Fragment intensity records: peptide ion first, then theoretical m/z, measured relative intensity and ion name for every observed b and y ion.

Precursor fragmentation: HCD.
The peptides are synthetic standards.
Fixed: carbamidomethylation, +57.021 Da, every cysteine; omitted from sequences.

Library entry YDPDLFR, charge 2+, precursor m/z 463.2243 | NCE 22
    [175.119, 0.71] = y1
    [279.098, 29.00] = b2
    [322.187, 1.36] = y2
    [324.179, 100.00] = y5++
    [376.150, 0.12] = b3
    [381.693, 2.74] = y6++
    [435.271, 4.03] = y3
    [491.177, 0.12] = b4
    [550.298, 4.27] = y4
    [604.261, 0.14] = b5
    [647.351, 70.80] = y5
    [762.378, 6.15] = y6

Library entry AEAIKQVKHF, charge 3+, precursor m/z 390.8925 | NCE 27
    [166.086, 9.97] = y1
    [201.087, 38.48] = b2
    [272.124, 5.07] = b3
    [303.145, 26.15] = y2
    [393.735, 32.45] = y6++
    [431.240, 6.08] = y3
    [450.277, 18.99] = y7++
    [485.795, 100.00] = y8++
    [530.309, 7.48] = y4
    [550.317, 38.65] = y9++
    [658.367, 13.94] = y5
    [786.462, 19.69] = y6
    [899.546, 2.28] = y7

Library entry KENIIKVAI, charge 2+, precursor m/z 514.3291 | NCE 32
    [132.102, 42.01] = y1
    [203.139, 100.00] = y2
    [258.145, 16.17] = b2
    [302.207, 9.17] = y3
    [372.188, 9.15] = b3
    [385.760, 1.43] = y7++
    [413.263, 48.06] = b7++
    [430.302, 46.00] = y4
    [448.782, 60.46] = b8++
    [485.272, 40.86] = b4
    [543.386, 28.95] = y5
    [598.356, 95.72] = b5
    [656.471, 7.34] = y6
    [726.451, 59.18] = b6
    [770.513, 26.79] = y7
    [825.519, 49.14] = b7
    [896.556, 16.91] = b8
    [899.556, 21.62] = y8

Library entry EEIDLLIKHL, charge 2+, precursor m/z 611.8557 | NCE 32
    [132.102, 18.16] = y1
    [259.092, 79.64] = b2
    [269.161, 100.00] = y2
    [368.758, 12.92] = y6++
    [397.256, 43.68] = y3
    [426.271, 10.19] = y7++
    [482.813, 20.74] = y8++
    [487.203, 18.80] = b4
    [510.340, 44.02] = y4
    [546.308, 6.69] = b9++
    [547.334, 7.15] = y9++
    [600.288, 11.15] = b5
    [623.424, 46.85] = y5
    [736.508, 30.59] = y6
    [851.535, 56.10] = y7
    [964.619, 30.86] = y8